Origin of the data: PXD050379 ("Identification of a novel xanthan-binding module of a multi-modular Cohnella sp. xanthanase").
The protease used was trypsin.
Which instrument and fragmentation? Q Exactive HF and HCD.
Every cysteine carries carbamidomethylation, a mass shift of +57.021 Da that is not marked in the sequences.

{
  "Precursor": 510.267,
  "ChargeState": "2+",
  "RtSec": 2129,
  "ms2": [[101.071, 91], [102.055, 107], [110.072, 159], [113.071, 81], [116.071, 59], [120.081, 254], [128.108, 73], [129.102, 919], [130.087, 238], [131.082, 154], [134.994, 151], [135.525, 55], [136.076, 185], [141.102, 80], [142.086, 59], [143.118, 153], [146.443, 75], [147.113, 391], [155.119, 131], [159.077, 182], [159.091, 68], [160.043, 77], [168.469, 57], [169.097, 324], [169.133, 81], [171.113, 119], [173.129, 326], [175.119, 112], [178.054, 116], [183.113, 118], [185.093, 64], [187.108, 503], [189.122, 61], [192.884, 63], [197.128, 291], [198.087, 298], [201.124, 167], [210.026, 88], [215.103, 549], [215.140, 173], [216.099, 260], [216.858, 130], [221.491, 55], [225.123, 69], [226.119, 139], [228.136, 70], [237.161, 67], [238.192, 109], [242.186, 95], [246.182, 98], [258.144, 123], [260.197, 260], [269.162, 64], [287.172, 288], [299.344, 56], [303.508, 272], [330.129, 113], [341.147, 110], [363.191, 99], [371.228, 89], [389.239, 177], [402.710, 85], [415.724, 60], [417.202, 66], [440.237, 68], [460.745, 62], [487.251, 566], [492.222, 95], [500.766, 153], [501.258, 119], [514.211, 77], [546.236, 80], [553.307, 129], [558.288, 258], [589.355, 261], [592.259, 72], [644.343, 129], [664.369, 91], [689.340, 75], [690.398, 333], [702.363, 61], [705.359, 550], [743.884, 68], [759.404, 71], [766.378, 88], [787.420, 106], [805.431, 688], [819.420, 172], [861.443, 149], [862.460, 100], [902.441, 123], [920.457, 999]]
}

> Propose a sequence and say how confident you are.
VDDTTVQ[Deamidated]LK
Certainty: 99%

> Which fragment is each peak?
129.102 = y1-H2O; 130.087 = y1-NH3; 147.113 = y1; 187.108 = a2; 215.103 = b2; 242.186 = y2-H2O; 260.197 = y2; 330.129 = b3; 371.228 = y3-H2O; 389.239 = y3; 501.258 = prec-H2O++; 514.211 = b5-H2O; 589.355 = y5; 690.398 = y6; 787.420 = y7-H2O; 805.431 = y7; 902.441 = y8-H2O; 920.457 = y8

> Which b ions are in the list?
b2 and b3.

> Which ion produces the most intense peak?
m/z 920.457: y8, the last 8 residues (DDTTVQLK), charge 1+.